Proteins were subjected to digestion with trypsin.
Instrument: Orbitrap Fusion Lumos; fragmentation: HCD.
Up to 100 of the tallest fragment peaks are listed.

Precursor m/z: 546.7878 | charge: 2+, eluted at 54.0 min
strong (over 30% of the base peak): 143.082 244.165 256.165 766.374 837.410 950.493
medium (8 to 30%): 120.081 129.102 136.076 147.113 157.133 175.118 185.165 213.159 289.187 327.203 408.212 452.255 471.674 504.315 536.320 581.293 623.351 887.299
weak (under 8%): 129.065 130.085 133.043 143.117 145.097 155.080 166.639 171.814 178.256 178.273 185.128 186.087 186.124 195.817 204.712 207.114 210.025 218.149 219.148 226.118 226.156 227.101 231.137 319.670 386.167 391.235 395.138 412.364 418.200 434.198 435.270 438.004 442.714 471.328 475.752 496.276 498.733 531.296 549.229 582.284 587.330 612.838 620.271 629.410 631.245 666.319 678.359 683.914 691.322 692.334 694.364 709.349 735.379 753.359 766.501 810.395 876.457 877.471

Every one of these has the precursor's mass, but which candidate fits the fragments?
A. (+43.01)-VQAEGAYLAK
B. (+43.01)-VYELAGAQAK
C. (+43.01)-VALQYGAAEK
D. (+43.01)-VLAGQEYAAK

D, peptide (+43.01)-VLAGQEYAAK. Per candidate, the matched b and y ions number 5 for A, 5 for B, 6 for C and 13 for D.

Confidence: 0.85
What each peak is:
y(8)	837.410
y(7)	766.374
b(2)	256.165
b(1)	143.082
y(9)	950.493
Y immonium	136.076
y(4)	452.255
y(1)	147.113
y(1)-18	129.102
y(3)	289.187
b(3)	327.203
int(LA-28)	157.133
y(5)	581.293
int(GQ)	186.087
y(2)	218.149
y(6)	709.349
int(LA)	185.128
y(1)-17	130.085
int(AGQE)	386.167
y(9)^2	475.752
int(AG)	129.065